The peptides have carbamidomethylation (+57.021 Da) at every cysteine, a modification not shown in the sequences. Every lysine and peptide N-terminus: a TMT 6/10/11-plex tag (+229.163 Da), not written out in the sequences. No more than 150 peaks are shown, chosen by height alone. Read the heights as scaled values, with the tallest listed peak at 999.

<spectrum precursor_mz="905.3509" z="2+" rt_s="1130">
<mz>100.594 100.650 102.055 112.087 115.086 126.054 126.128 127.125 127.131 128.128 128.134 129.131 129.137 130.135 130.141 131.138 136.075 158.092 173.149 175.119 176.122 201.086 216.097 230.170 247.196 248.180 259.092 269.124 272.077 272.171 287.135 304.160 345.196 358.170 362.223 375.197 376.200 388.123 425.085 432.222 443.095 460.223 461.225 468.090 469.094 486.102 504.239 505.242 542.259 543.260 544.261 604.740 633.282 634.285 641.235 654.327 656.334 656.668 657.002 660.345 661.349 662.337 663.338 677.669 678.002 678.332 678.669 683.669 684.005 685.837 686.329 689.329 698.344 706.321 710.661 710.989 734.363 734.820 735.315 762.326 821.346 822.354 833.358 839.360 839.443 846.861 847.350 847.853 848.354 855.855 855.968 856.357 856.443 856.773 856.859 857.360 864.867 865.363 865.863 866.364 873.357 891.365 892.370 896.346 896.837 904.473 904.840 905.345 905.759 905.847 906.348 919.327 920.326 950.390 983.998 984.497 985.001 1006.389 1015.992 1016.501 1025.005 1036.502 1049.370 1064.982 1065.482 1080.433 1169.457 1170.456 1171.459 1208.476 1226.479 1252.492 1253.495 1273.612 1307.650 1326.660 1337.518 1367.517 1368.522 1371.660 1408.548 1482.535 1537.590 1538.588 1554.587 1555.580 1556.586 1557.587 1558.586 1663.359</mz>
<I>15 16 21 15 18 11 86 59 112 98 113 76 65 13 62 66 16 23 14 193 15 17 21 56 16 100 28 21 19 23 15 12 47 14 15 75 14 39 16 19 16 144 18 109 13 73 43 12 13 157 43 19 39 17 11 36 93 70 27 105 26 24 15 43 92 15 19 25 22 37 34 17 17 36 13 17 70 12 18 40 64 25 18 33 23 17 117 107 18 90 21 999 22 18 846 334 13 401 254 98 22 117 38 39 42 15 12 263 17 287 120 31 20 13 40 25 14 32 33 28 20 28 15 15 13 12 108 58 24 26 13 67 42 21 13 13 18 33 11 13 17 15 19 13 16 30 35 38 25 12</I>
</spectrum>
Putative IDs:
1) DDT[Phospho]YDEEEEAER: confident, 99%
Bonds covered: 11 of 11 | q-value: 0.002 | Species: Danio rerio | Measured neutral mass: 1808.687 Da | Specificity: one end was not made by the enzyme
Fragment annotation:
| m/z | ion |
|---|---|
| 175.119 | y1 |
| 304.160 | y2 |
| 375.197 | y3 |
| 504.239 | y4 |
| 633.282 | y5 |
| 762.326 | y6 |
| 891.365 | y7 |
| 1006.389 | y8 |
| 1169.457 | y9 |
| 345.196 | b1 |
| 460.223 | b2 |
| 641.235 | b3 |
| 919.327 | b5 |
| 158.092 | y1-NH3 |
| 287.135 | y2-NH3 |
| 358.170 | y3-NH3 |
| 873.357 | y7-H2O |
| 1252.492 | y10-H3PO4 |
| 1367.517 | y11-H3PO4 |
| 543.260 | b3-H3PO4 |
| 706.321 | b4-H3PO4 |
| 821.346 | b5-H3PO4 |
| 950.390 | b6-H3PO4 |
| 1208.476 | b8-H3PO4 |
| 1337.518 | b9-H3PO4 |
| 1408.548 | b10-H3PO4 |
| 1537.590 | b11-H3PO4 |
| 856.357 | parent-H3PO4++ |
| 896.346 | parent-H2O++ |
| 896.837 | parent-NH3++ |
| 905.345 | parent++ |
| 201.086 | int. EA |
| 259.092 | int. EE |
| 102.055 | Imm-E |
| 112.087 | Imm-R-NH3 |
| 136.075 | Imm-Y |
| 230.170 | whole tag |
| 126.128 | tag reporter |
| 127.125 | tag reporter |
| 127.131 | tag reporter |
| 128.128 | tag reporter |
| 128.134 | tag reporter |
| 129.131 | tag reporter |
| 129.137 | tag reporter |
| 130.135 | tag reporter |
| 130.141 | tag reporter |
| 131.138 | tag reporter |
| 176.122 | y1 M+1 |
| 376.200 | y3 M+1 |
| 461.225 | b2 M+1 |
| 505.242 | y4 M+1 |
| 544.261 | b3-H3PO4 M+1 |
| 634.285 | y5 M+1 |
| 822.354 | b5-H3PO4 M+1 |
| 856.859 | parent-H3PO4++ M+1 |
| 857.360 | parent-H3PO4++ M+2 |
| 892.370 | y7 M+1 |
| 905.847 | parent++ M+1 |
| 906.348 | parent++ M+2 |
| 920.326 | b5 M+1 |
| 1170.456 | y9 M+1 |
| 1171.459 | y9 M+2 |
| 1253.495 | y10-H3PO4 M+1 |
| 1368.522 | y11-H3PO4 M+1 |
| 1538.588 | b11-H3PO4 M+1 |

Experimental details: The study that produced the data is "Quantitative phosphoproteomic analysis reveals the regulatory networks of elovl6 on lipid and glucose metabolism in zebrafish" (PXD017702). Sample: Danio rerio. Sample details: material: liver; extract: IMAC phosphopeptide enrichment; tmt mix: wild type and elovl6 knockout livers. Enzyme: trypsin. Fragmentation by HCD; spectra measured on Q Exactive Plus.